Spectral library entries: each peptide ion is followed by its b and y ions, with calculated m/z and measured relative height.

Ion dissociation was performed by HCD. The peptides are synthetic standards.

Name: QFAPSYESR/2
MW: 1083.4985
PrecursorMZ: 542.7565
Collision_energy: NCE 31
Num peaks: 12
175.119 40 y1
262.151 190 y2
276.134 140 b2
347.171 160 b3
369.674 569 y6²⁺
391.194 70 y3
405.193 40 y7²⁺
554.257 130 y4
641.289 270 y5
738.342 999 y6
809.379 529 y7
956.447 60 y8

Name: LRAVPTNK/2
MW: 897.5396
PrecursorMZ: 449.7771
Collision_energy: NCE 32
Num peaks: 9
147.113 430 y1
261.156 330 y2
269.179 50 b5²⁺
270.192 100 b2
341.230 90 b3
440.298 999 b4
459.256 290 y4
638.398 559 b6
752.441 549 b7

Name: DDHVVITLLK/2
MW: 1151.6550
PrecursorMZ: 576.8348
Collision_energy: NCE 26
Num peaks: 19
147.113 310 y1
260.197 190 y2
368.120 579 b3
373.281 50 y3
390.698 20 b7²⁺
447.240 30 b8²⁺
461.808 999 y8²⁺
467.188 420 b4
474.329 120 y4
519.321 320 y9²⁺
566.257 220 b5
587.413 180 y5
679.341 130 b6
686.481 699 y6
780.389 130 b7
785.549 430 y7
893.473 150 b8
922.608 30 y8
1006.557 120 b9